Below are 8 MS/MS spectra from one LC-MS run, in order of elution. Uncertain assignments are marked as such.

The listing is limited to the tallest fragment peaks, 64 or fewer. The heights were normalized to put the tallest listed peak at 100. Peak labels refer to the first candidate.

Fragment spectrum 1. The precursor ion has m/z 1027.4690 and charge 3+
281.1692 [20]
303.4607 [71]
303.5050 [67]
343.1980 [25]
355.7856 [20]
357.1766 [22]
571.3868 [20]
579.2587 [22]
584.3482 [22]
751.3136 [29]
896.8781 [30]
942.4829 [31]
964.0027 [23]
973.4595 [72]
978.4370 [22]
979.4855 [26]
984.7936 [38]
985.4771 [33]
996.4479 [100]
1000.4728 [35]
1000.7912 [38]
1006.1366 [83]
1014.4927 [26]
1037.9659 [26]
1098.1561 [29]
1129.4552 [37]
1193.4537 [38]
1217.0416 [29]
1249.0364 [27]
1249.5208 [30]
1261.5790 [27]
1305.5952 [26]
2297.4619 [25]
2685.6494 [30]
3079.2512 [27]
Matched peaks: [(579.2587, "y4"), (751.3136, "y6"), (1249.0364, "y21++"), (1305.5952, "y22++"), (343.1980, "b3"), (584.3482, "b5"), (942.4829, "b8"), (1217.0416, "y21-CH4SO++"), (1006.1366, "precursor-CH4SO+++")]
Peptide call: KVDQLTQEMSIHNFTVSAM(+31.99)HGDM(+15.99)EQR
Est. probability: 20%
Also possible: KVDQLTQEM(+15.99)SIHNFTVSAM(+31.99)HGDMEQR, probability 15%
The site of the modification is ambiguous.

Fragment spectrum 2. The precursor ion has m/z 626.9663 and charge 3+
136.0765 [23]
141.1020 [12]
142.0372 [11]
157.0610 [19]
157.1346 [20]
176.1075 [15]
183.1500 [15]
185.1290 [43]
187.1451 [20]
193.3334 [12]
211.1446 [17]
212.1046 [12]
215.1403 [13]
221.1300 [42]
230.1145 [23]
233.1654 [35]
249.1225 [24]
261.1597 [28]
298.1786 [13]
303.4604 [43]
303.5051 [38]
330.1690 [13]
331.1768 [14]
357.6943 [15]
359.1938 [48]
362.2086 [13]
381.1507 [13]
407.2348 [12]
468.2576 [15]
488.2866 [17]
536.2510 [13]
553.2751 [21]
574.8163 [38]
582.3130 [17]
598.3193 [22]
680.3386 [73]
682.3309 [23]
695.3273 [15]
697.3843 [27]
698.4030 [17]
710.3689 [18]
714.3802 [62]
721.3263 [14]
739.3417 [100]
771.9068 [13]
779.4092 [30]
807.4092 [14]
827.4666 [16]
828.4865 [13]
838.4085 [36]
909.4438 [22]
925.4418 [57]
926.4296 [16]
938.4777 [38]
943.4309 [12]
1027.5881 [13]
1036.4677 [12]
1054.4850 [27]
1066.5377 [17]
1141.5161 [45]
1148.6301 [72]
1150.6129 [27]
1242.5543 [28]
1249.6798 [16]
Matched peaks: [(359.1938, "y3"), (553.2751, "y5"), (739.3417, "y7"), (838.4085, "y8"), (925.4418, "y9"), (1054.4850, "y10"), (1141.5161, "y11"), (1242.5543, "y12"), (695.3273, "y13++"), (230.1145, "b3"), (536.2510, "y5-NH3"), (721.3263, "y7-H2O"), (1036.4677, "y10-H2O"), (212.1046, "b3-H2O"), (807.4092, "b8-H2O"), (362.2086, "int(TFL)"), (381.1507, "int(GEGH)")]
Peptide call: GATFLFTSESVGEGHPDK
Est. probability: 99%
Bond coverage: 10 of 17 | Protein: S-adenosylmethionine synthase (Sams, P40320) | Organism: Drosophila melanogaster | Specificity: one end was not made by the enzyme | Residues the ladder does not order: G1-T3, F4-L5, G12-E13, G14-H15, P16-K18

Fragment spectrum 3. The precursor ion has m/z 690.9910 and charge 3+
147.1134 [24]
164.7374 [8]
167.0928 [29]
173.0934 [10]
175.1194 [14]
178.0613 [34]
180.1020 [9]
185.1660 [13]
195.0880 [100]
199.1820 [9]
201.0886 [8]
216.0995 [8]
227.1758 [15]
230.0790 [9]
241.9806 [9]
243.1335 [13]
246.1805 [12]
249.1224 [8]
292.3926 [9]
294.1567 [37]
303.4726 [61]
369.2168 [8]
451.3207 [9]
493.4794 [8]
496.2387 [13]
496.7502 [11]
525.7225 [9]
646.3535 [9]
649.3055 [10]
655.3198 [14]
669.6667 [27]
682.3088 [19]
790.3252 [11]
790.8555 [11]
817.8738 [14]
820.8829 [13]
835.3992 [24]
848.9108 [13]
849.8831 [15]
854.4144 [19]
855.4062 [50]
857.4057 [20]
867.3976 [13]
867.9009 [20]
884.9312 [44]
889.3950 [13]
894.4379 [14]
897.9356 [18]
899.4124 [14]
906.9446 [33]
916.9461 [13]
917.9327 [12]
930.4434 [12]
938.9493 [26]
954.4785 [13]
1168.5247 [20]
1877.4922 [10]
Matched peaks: none made
Peptide call: unidentified

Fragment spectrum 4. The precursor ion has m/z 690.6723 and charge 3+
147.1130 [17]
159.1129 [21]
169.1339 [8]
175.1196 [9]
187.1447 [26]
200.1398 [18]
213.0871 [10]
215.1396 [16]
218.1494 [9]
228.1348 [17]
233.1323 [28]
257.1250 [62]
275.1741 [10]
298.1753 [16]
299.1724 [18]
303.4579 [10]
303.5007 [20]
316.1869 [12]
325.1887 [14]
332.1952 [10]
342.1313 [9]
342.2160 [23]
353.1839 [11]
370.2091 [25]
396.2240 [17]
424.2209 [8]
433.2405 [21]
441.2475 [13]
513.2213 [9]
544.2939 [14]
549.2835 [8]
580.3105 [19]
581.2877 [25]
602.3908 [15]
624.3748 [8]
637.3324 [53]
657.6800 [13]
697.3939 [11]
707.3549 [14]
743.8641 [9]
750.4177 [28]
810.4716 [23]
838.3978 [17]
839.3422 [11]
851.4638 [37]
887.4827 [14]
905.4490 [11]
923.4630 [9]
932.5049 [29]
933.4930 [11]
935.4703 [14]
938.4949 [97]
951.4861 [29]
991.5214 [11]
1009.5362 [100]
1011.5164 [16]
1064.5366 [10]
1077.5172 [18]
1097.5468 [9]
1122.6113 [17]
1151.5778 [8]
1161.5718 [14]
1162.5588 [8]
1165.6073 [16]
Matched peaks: [(147.1130, "y1"), (187.1447, "y3++"), (602.3908, "y6"), (932.5049, "y9"), (905.4490, "y18++"), (839.3422, "b8"), (325.1887, "b3-CH4SO"), (396.2240, "b4-CH4SO"), (233.1323, "a2")]
Peptide call: M(+15.99)IQAGNGEVSITNDGATILK with a sodium ion in place of a proton (+21.982 Da); the site is not settled
Est. probability: 25%

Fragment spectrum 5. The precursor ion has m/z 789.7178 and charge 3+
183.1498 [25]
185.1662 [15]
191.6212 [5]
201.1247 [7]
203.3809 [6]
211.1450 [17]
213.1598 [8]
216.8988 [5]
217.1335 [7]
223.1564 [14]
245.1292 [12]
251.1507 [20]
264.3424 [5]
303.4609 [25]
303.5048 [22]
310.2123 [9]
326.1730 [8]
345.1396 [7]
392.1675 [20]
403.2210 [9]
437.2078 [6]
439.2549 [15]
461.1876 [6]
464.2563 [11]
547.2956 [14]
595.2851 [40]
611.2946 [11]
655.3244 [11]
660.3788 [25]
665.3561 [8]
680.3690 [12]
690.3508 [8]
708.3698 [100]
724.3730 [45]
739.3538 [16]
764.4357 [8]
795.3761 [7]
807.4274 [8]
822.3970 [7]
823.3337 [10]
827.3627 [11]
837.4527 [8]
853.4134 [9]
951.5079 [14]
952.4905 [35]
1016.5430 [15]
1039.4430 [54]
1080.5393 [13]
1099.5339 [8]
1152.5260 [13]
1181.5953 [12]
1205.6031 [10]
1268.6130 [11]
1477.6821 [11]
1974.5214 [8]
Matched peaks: [(611.2946, "y5"), (724.3730, "y6"), (837.4527, "y7"), (951.5079, "y8"), (1080.5393, "y9"), (1181.5953, "y10"), (1268.6130, "y11"), (251.1507, "b2"), (595.2851, "b5"), (708.3698, "b6"), (403.2210, "b7++"), (952.4905, "b8"), (1099.5339, "b9"), (822.3970, "b14++"), (690.3508, "b6-H2O"), (223.1564, "a2"), (183.1498, "int(LP-CO)"), (201.1247, "int(IS)"), (211.1450, "int(LP)"), (217.1335, "int(PF-CO)"), (245.1292, "int(PF)"), (345.1396, "int(SQE)"), (392.1675, "int(PFM(+15.99))")]
Peptide call: HISQELPFM(+15.99)STENIIMAM(+31.99)VK
Est. probability: 50%
Also possible: HISQELPFM(+15.99)STENIIM(+31.99)AMVK, probability 40%
The site of the modification is ambiguous.
Protein: Adenylosuccinate lyase (Adsl, Q95SP9) | Organism: Drosophila melanogaster

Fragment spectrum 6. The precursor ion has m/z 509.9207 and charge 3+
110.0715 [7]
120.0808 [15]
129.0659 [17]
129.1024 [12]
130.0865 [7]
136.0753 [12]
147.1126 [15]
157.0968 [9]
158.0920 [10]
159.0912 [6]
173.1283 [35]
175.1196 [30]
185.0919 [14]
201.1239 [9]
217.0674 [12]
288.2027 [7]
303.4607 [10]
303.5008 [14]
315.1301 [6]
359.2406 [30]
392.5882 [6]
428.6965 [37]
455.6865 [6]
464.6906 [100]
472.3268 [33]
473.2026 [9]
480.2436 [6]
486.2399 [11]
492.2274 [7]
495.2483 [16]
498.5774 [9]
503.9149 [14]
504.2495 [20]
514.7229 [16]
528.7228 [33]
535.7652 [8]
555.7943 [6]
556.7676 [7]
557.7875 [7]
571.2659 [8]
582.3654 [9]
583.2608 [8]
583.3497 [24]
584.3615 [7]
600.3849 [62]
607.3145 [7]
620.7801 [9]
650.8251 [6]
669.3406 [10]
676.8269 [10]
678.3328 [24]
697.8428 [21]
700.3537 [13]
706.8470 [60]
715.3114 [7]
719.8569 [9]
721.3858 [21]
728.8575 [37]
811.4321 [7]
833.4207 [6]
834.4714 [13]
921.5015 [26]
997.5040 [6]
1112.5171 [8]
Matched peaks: [(175.1196, "y1"), (288.2027, "y2"), (359.2406, "y3"), (472.3268, "y4"), (600.3849, "y5"), (557.7875, "y9++"), (607.3145, "y10++"), (700.3537, "y12++"), (728.8575, "y13++"), (486.2399, "y13+++"), (129.0659, "b2"), (315.1301, "b4"), (583.3497, "y5-NH3"), (492.2274, "y8-H2O++"), (719.8569, "y13-H2O++"), (158.0920, "a3"), (503.9149, "precursor-H2O+++"), (504.2495, "precursor-NH3+++"), (120.0808, "Imm-F")]
Peptide call: AGGEVLTFDQLALR with a calcium ion in place of two protons (+37.947 Da); the site is not settled
Est. probability: 90%
Protein: Large ribosomal subunit protein eL18 (RpL18, Q9VS34) | Organism: Drosophila melanogaster

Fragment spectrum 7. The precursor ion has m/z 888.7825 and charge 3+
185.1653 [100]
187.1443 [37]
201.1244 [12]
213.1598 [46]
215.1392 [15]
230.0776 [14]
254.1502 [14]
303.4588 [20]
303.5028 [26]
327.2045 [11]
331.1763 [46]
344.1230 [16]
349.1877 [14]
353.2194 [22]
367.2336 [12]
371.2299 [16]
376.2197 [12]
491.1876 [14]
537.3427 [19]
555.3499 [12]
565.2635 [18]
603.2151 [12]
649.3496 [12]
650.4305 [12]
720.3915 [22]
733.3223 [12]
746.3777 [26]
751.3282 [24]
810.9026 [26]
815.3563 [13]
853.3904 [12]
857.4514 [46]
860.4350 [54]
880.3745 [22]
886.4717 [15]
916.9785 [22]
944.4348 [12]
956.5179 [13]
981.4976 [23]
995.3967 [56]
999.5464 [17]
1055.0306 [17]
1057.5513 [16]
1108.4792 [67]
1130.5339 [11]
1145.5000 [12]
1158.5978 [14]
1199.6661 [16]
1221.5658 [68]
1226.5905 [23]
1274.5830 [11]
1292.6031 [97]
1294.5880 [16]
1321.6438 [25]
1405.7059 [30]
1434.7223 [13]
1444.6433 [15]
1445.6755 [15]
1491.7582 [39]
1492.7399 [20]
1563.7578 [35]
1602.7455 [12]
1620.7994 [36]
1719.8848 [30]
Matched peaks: [(376.2197, "y3"), (649.3496, "y6"), (720.3915, "y7"), (857.4514, "y8"), (956.5179, "y9"), (1321.6438, "y12"), (1434.7223, "y13"), (1491.7582, "y14"), (746.3777, "y14++"), (1620.7994, "y15"), (810.9026, "y15++"), (860.4350, "y16++"), (916.9785, "y17++"), (981.4976, "y18++"), (1055.0306, "y19++"), (1226.5905, "y22++"), (213.1598, "b2"), (327.2045, "b3"), (815.3563, "b7-NH3"), (185.1653, "a2"), (201.1244, "int(TV)"), (230.0776, "int(ND)"), (344.1230, "int(NDN)"), (491.1876, "int(NDNF)")]
Peptide call: VINDNFEIVEGLM(+31.99)TTVHATTATQK
Est. probability: 90%
Bond coverage: 15 of 23 | Residues the ladder does not order: V1-I2, D4-N5, M13-T15, T19-A21, T22-K24

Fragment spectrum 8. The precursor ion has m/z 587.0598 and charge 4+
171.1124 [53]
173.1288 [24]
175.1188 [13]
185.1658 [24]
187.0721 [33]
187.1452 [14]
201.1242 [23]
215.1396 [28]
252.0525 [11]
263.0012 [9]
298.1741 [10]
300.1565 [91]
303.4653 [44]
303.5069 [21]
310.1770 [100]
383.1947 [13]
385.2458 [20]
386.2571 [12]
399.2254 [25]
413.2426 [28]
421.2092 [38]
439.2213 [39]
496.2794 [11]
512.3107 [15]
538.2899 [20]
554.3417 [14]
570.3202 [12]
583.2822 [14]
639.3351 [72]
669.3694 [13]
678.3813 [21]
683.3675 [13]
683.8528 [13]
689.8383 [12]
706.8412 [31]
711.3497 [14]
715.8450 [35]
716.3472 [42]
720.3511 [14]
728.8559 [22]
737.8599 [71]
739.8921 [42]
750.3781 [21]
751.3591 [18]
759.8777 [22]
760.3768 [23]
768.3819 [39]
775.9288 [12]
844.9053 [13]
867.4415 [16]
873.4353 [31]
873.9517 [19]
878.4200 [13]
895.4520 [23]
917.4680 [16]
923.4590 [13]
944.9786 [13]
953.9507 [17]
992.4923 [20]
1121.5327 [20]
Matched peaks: none made
Peptide call: unassigned

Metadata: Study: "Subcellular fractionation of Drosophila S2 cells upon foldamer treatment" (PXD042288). The biological source of the sample is Drosophila melanogaster. Experimental condition: material: cultured cells; medium: Schneider's Drosophila medium; time: 48 h. For digestion, trypsin was used. Fragment spectra were generated by HCD and measured on Q Exactive HF.